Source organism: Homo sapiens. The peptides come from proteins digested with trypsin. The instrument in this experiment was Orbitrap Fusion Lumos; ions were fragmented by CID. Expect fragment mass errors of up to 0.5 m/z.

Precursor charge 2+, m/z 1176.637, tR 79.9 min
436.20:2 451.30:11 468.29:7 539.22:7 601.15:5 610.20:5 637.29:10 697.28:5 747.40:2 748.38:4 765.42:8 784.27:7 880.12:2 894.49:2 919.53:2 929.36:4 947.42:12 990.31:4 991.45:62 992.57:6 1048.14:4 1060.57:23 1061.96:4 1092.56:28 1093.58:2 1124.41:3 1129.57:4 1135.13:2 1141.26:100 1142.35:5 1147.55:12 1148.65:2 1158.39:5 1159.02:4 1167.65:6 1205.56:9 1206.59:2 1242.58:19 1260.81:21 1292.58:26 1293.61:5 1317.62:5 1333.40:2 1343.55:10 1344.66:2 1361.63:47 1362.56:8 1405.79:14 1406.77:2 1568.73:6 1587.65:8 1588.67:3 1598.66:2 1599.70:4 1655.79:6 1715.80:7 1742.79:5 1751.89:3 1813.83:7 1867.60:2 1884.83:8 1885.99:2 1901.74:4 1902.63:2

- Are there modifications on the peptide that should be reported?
  Yes; a TMTpro tag on the N-terminus and a TMTpro tag on K15.

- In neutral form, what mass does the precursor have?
  Subtract 1.00728 from the m/z and multiply the result by 2: 2351.259 Da.

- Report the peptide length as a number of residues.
  Length: 15 residues.

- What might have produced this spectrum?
  (tmtpro)-YAASSYLSLTPEQWK(tmtpro) (99%)

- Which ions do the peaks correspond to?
  991.45: y(5) | 1361.63: b(10) | 1092.56: y(6) | 1292.58: y(8) | 1060.57: b(7) | 1242.58: b(9)-H2O | 1405.79: y(9) | 1147.55: b(8) | 947.42: b(6) | 451.30: y(1) | 637.29: y(2) | 1343.55: b(10)-H2O | 1205.56: y(7) | 1587.65: b(12) | 1362.56: b(10) M+1 | 765.42: y(3) | 468.29: b(1) | 784.27: b(5) | 1715.80: b(13) | 1813.83: y(13) | 539.22: b(2) | 1568.73: y(10) | 1167.65: prec-H2O(2+) | 1655.79: y(11) | 992.57: y(5) M+1 | 1293.61: y(8) M+1 | 1742.79: y(12) | 610.20: b(3) | 697.28: b(4) | 748.38: y(3)-NH3 | 929.36: b(6)-H2O | 1129.57: b(8)-H2O | 1901.74: b(14) | 1588.67: b(12) M+1 | 894.49: y(4) | 1406.77: y(9) M+1 | 919.53: a(6) | 1148.65: b(8) M+1 | 1902.63: b(14) M+1 | 747.40: y(3)-H2O | 1206.59: y(7) M+1 | 1093.58: y(6) M+1

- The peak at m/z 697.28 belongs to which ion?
  The m/z 697.28 peak is b(4), meaning the first 4 residues (YAAS), charge 1+.